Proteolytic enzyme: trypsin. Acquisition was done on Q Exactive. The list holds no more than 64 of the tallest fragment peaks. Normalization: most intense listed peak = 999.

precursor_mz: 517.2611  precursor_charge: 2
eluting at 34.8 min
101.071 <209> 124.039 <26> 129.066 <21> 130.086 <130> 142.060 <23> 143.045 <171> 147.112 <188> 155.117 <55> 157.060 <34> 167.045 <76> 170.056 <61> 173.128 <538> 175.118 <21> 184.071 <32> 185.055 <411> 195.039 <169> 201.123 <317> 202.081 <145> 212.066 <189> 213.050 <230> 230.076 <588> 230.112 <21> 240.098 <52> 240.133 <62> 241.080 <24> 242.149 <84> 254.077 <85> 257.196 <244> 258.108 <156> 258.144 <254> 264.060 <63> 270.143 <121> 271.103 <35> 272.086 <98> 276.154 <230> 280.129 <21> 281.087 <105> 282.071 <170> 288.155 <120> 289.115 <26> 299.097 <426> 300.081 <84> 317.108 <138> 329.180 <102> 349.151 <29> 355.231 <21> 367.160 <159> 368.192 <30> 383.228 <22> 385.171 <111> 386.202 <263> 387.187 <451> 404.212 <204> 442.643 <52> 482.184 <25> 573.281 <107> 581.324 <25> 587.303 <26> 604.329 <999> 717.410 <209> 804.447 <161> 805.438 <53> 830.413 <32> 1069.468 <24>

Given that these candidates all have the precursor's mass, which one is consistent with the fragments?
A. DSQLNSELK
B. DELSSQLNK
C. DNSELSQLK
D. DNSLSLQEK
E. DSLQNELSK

D; DNSLSLQEK. b and y ions matched: 1 for A, 1 for B, 5 for C, 8 for D and 1 for E.

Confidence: firm
Assigned peaks: 147.112 [y1], 276.154 [y2], 404.212 [y3], 604.329 [y5], 717.410 [y6], 804.447 [y7], 230.076 [b2], 317.108 [b3], 130.086 [y1-NH3], 258.144 [y2-H2O], 386.202 [y3-H2O], 387.187 [y3-NH3], 587.303 [y5-NH3], 212.066 [b2-H2O], 213.050 [b2-NH3], 299.097 [b3-H2O], 300.081 [b3-NH3], 202.081 [a2], 289.115 [a3], 173.128 [internal-SL-CO], 201.123 [internal-SL], 230.112 [internal-QE-CO], 240.098 [internal-QE-H2O], 242.149 [internal-LQ], 258.108 [internal-QE], 270.143 [internal-SLS-H2O], 288.155 [internal-SLS], 329.180 [internal-SLQ], 101.071 [Imm-Q]